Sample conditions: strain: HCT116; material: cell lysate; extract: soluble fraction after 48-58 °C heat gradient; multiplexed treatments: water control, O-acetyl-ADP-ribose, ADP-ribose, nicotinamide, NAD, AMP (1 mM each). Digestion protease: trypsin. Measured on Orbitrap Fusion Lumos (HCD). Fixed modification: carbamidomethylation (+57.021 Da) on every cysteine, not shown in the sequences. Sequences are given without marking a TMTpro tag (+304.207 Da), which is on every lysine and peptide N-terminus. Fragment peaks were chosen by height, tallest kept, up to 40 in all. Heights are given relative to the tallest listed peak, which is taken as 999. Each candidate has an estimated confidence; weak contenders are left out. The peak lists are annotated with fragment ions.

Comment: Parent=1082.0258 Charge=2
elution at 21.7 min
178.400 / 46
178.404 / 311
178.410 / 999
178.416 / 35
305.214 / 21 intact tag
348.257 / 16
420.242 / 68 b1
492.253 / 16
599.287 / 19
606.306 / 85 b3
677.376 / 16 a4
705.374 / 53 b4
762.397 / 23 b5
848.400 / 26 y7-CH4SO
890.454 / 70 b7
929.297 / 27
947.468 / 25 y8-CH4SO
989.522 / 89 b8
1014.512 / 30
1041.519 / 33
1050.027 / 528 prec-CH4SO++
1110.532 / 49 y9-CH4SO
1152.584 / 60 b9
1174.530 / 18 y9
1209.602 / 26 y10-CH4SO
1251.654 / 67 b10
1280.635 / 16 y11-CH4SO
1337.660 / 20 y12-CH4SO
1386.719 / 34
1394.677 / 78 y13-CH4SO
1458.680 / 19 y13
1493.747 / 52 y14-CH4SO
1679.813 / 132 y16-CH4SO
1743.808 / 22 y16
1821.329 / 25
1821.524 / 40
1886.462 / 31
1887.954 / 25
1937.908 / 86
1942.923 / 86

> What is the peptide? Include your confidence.
DGEVGGAVYVYM[+15.9949]NQQGR, probability 0.99

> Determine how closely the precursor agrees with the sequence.
Theoretical m/z 1082.0266; mass error -0.8 ppm.

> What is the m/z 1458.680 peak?
At m/z 1458.680 the ion is y13, which denotes the last 13 residues (GGAVYVYMNQQGR), charge 1+.